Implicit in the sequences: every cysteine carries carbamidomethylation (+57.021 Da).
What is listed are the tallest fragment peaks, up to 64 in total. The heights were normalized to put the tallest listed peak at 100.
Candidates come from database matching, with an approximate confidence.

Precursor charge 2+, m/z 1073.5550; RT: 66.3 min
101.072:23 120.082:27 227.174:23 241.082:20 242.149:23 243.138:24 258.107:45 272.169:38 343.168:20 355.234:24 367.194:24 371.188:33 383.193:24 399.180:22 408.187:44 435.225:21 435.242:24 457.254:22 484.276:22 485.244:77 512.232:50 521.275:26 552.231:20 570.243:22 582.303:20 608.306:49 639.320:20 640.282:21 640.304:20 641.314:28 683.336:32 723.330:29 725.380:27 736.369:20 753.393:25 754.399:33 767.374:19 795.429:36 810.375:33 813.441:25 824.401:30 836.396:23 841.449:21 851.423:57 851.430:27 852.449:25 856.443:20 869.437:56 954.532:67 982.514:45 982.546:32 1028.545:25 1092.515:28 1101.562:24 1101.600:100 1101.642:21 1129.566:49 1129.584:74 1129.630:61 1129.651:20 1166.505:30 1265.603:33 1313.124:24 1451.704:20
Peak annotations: 101.07: imm Q; 227.17: b2; 355.23: b3; 408.19: y3; 484.28: b4; 521.28: y4; 608.31: y5; 723.33: y6; 795.43: b7-H2O; 813.44: b7; 1092.52: y9
Sequences that fit:
1. LLQELDTLQQQLDSLNM[Oxidation]K	0.90
PTMs: oxidation on M17
Elemental formula: C91H156N24O33S
Mass error: -1.5 ppm
Matched intensity: 16%
Bond coverage: 9 of 17
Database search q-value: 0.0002
From protein: Intraflagellar transport protein 74 homolog (Ift74, Q8BKE9)
Location: 240-257
Precursor neutral mass: 2145.095 Da
Residues whose order the peaks leave open: L5-T7, L8-Q9, Q10-L12, N16-K18

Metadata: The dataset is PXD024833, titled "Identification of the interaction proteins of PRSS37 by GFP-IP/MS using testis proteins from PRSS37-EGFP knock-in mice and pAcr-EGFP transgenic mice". organism=Mus musculus. The sample: material: testis; genotype: PRSS37-EGFP knock-in heterozygous; extract: anti-GFP immunoprecipitation. Proteins were cut into peptides with trypsin. The instrument in this experiment was TripleTOF 5600.